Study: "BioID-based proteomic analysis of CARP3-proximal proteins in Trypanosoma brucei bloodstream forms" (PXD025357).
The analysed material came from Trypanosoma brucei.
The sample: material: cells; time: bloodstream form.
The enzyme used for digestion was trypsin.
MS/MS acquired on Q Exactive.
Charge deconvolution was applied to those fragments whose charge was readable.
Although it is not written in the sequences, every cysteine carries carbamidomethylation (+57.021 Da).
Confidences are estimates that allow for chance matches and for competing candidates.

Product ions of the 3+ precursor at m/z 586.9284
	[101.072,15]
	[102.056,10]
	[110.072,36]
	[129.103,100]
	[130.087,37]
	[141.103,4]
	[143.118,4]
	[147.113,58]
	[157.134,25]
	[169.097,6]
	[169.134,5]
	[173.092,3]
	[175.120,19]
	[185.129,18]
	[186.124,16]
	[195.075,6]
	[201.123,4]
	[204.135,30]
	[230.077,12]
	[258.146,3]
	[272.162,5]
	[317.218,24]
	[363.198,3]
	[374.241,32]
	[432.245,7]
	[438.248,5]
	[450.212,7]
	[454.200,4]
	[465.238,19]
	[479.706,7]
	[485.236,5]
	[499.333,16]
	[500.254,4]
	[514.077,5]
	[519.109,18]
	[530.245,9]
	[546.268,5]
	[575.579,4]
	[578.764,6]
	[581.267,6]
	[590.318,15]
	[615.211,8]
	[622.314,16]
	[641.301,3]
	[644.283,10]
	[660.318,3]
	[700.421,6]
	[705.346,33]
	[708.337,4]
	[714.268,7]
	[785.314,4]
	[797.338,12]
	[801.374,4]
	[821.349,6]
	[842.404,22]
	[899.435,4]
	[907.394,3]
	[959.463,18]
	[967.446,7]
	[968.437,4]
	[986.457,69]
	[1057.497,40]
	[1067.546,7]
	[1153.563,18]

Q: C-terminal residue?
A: Lysine, K.

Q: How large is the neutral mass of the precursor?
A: In daltons, 1757.763, from (m/z − 1.00728) × 3.

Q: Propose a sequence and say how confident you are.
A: {"DNNKDITHNCDDGIK": "99%"}

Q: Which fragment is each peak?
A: 110.072 immonium H, 129.103 y1-H2O, 130.087 y1-NH3, 147.113 y1, 230.077 b2, 317.218 y3, 432.245 y4, 454.200 b4-H2O, 479.706 y8^2, 530.245 y5-NH3, 644.283 y11^2, 708.337 y12^2, 801.374 b7, 821.349 y7

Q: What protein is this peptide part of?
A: 65 kDa invariant surface glycoprotein (10C8.460, Q587F0), residues 172 to 186.

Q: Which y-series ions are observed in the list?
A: y1, y3, y4, y7, y8, y11 and y12.